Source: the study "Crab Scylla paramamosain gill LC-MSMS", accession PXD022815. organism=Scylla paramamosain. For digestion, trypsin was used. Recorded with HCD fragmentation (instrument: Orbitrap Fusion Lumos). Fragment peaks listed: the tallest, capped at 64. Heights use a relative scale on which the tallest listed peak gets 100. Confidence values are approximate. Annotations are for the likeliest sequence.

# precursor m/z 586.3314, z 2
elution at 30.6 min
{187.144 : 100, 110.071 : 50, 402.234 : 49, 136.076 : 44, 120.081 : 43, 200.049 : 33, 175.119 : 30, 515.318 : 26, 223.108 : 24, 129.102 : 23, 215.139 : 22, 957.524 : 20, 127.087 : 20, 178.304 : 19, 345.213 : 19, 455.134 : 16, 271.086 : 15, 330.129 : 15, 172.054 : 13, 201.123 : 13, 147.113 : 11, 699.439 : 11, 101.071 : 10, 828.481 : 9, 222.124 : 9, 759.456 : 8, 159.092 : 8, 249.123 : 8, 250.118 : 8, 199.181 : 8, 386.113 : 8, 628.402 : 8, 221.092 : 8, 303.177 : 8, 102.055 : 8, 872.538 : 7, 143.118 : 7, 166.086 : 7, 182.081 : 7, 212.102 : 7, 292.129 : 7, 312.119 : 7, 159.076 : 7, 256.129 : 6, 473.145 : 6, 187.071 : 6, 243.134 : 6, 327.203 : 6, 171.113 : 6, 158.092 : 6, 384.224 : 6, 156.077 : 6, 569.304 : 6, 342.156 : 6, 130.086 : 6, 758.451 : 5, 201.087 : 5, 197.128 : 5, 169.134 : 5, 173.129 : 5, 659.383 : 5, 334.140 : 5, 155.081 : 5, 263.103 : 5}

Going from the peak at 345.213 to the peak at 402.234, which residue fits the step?
The peaks are 57.021 apart, matching glycine (G) with residue mass 57.021.

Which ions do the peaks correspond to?
| m/z | ion |
|---|---|
| 147.113 | y1 +K |
| 345.213 | y3 +PT |
| 402.234 | y4 +G |
| 515.318 | y5 +I |
| 628.402 | y6 +I |
| 699.439 | y7 +A |
| 828.481 | y8 +E |
| 957.524 | y9 +E |
| 215.139 | b2 +TL |
| 129.102 | y1-18 |
| 130.086 | y1-17 |
| 327.203 | y3-18 |
| 384.224 | y4-18 |
| 197.128 | b2-18 |
| 187.144 | a2 |
| 256.129 | internal-GPT |
| 312.119 | internal-EEA-18 |
| 330.129 | internal-EEA |
| 102.055 | imm E |

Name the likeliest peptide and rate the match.
TLEEAIIGPTK
Estimated confidence: confident
Alternatives: nothing close